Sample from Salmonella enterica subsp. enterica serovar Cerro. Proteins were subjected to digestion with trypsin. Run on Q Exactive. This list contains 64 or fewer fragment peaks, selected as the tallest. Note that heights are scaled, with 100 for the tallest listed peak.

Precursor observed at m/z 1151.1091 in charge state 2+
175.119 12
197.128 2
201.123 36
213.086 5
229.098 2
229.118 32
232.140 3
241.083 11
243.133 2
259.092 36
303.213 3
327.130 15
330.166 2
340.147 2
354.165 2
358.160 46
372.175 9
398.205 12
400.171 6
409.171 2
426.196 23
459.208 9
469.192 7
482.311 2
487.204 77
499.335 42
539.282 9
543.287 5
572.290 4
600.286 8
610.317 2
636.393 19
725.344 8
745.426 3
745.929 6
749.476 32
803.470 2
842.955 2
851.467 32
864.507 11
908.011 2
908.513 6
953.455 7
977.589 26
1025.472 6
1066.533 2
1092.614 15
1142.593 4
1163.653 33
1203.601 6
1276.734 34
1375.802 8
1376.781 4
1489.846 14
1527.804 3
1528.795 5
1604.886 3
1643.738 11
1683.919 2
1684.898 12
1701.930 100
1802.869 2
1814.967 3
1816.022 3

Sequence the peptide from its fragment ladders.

The precursor is at m/z 1151.1091, its charge is 2+, and its neutral mass is 2300.204 Da.

y-ion ladder, read starting at the C-terminus, from H2O plus a proton (19.018):
y1 175.119: +156.101 = R
y2 303.213: +128.094 = K
y4 499.335: +196.122 = a mass that would fit P + V
y5 636.393: +137.058 = H
y6 749.476: +113.083 = L/I
y7 864.507: +115.031 = D
y8 977.589: +113.082 = L/I
y9 1092.614: +115.025 = D
y10 1163.653: +71.039 = A
y11 1276.734: +113.081 = L/I
y12 1375.802: +99.068 = V
y13 1489.846: +114.044 = N
y14 1604.886: +115.040 = D
y15 1701.930: +97.044 = P
Remaining mass between the last y ion and MH+: 599.28 = an unresolved gap

b series, read from the N-terminus, starting from a proton (1.007):
b2 229.118: +228.111 = a mass that would fit D + L/I, or E + V, or M + P
b3 358.160: +129.042 = E
b4 487.204: +129.044 = E
b5 600.286: +113.082 = L/I
b? 1025.472: +425.186 = an unresolved gap
b? 1802.869: +777.397 = an unresolved gap

So far the sequence reads <gap 228.111>EELPDNVLADLDLH<gap 196.122>KR, with masses in place of the unread parts. Read L as L or I.

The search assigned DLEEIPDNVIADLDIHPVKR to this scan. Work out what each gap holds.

Gap 228.111 -> DL (228.111)
Gap 196.122 -> PV (196.121)
The peptide's calculated mass is 2300.201 Da.

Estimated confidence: firm
Labelled peaks: [(175.119, "y1"), (197.128, "int. PV"), (201.123, "a2"), (213.086, "int. PD"), (229.118, "b2"), (241.083, "int. EE-H2O"), (243.133, "int. LE"), (259.092, "int. EE"), (303.213, "y2"), (327.130, "int. PDN"), (330.166, "a3"), (340.147, "b3-H2O"), (354.165, "int. LEE-H2O"), (358.160, "b3"), (372.175, "int. LEE"), (426.196, "int. PDNV"), (459.208, "a4"), (469.192, "b4-H2O"), (482.311, "y4-NH3"), (487.204, "b4"), (499.335, "y4"), (539.282, "int. PDNVI"), (572.290, "a5"), (600.286, "b5"), (610.317, "int. PDNVIA"), (636.393, "y5"), (745.426, "y13++"), (749.476, "y6"), (842.955, "y15-NH3++"), (851.467, "y15++"), (864.507, "y7"), (908.011, "y16++"), (977.589, "y8"), (1025.472, "b9"), (1092.614, "y9"), (1142.593, "prec-NH3++"), (1163.653, "y10"), (1276.734, "y11"), (1375.802, "y12"), (1489.846, "y13"), (1604.886, "y14"), (1683.919, "y15-H2O"), (1684.898, "y15-NH3"), (1701.930, "y15"), (1802.869, "b16")]